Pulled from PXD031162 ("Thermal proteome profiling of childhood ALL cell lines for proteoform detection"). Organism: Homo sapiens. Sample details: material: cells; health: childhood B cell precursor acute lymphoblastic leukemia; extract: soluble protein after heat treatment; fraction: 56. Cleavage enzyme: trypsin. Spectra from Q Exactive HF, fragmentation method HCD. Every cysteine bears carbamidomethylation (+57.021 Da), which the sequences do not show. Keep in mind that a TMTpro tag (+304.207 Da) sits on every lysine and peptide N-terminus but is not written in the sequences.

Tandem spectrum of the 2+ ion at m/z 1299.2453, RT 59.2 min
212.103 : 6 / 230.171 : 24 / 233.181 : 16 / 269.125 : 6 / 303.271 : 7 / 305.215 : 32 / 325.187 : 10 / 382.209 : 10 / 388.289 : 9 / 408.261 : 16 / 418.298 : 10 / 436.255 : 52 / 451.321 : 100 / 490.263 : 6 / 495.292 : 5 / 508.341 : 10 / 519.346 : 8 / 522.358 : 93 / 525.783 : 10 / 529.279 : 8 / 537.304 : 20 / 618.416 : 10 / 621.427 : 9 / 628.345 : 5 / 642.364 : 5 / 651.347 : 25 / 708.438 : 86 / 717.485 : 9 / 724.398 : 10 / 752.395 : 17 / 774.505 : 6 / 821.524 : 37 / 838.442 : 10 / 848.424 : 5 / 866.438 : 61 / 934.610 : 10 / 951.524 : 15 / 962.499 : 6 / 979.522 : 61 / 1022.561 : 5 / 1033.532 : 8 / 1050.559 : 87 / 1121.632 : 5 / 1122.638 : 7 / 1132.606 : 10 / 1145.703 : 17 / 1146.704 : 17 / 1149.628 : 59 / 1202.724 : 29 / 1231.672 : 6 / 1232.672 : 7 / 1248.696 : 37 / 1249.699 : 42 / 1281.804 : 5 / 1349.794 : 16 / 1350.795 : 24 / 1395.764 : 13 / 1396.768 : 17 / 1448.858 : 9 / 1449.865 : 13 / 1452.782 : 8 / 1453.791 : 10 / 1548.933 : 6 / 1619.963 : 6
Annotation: 451.321 [y1] | 522.358 [y2] | 1050.559 [b7] | 708.438 [y3] | 979.522 [b6] | 866.438 [b5] | 1149.628 [b8] | 436.255 [b1] | 1249.699 [b9 13C] | 1248.696 [b9] | 821.524 [y4] | 305.215 [intact tag] | 1202.724 [y8] | 651.347 [b3] | 1350.795 [y9 13C] | 537.304 [b2] | 1146.704 [y7 13C] | 752.395 [b4] | 1396.768 [b10 13C] | 1145.703 [y7] | 408.261 [a1] | 1349.794 [y9] | 951.524 [a6] | 1395.764 [b10] | 1449.865 [y10 13C] | 325.187 [internal-PNL] | 838.442 [a5] | 724.398 [a4] | 382.209 [internal-GPNL] | 934.610 [y5] | 1132.606 [b8-NH3] | 1453.791 [b11 13C] | 1448.858 [y10] | 1452.782 [b11] | 1033.532 [b7-NH3] | 1122.638 [a8 13C] | 1232.672 [b9-NH3 13C] | 212.103 [internal-PN] | 269.125 [internal-GPN] | 1231.672 [b9-NH3] | 962.499 [b6-NH3] | 1022.561 [a7] | 1121.632 [a8] | 848.424 [b5-H2O]
Sequences that fit:
1. MTNTNLAVVFGPNLLWAK (prob. 99%)
Mods: only the fixed ones
Elemental formula: C108[13C]14H195N25[15N]4O30S
Mass error: +2.5 ppm
Matched intensity: 87%
Protein match: Rho GTPase-activating protein 1 (ARHGAP1, Q07960)
Species: Homo sapiens
Precursor neutral mass: 2596.476 Da